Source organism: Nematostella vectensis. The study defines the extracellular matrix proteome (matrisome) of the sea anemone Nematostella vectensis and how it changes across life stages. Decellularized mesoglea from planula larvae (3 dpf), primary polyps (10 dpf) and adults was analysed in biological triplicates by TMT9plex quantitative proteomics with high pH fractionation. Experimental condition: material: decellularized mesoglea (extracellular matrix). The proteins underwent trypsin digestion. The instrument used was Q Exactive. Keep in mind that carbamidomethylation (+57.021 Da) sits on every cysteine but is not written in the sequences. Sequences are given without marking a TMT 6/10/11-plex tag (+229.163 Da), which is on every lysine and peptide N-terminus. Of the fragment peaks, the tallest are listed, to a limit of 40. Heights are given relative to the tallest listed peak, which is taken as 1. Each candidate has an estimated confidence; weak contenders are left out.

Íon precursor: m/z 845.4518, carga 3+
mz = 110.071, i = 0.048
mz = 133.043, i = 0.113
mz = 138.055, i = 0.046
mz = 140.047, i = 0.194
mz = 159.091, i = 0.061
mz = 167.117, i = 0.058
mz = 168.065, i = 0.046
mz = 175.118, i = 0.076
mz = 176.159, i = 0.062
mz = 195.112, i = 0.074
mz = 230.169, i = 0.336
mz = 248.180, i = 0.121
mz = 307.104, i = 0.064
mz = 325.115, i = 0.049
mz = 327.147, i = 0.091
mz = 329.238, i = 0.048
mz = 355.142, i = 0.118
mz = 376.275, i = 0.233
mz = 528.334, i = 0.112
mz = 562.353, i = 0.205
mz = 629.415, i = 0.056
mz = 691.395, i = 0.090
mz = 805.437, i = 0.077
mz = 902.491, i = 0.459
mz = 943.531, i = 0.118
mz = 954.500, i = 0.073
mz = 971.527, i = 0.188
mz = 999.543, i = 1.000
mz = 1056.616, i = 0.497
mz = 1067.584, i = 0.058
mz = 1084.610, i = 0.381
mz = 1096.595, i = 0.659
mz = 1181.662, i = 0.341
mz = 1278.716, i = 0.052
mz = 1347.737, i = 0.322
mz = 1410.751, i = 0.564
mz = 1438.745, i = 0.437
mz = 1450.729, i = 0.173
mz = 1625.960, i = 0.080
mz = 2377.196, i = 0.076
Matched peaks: y6+ (999.54); y7+ (1096.60); a10+ (1410.75); a7+ (1056.62); y5+ (902.49); b10+ (1438.75); b7+ (1084.61); b8+ (1181.66); intact tag (230.17); y1+ (376.28); y2+ (562.35); b6+ (971.53); y10+ (1450.73); internal PPC (355.14); a6+ (943.53); C(cam) immonium (133.04); y3+ (691.40); y4+ (805.44); internal PP (195.11); b6-NH3+ (954.50); W immonium (159.09); internal PP-CO (167.12); b7-NH3+ (1067.58); b9+ (1278.72); b1+ (329.24)
Peptide: VTRPCQLPPCPPPNEWK, near certain, 99%
Modifications: only the fixed ones | Elemental formula: C108[13C]8H182N28[15N]2O29S2 | Mass error: -0.1 ppm | Bonds covered: 12 of 16 | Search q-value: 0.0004 | Precursor neutral mass: 2533.334 Da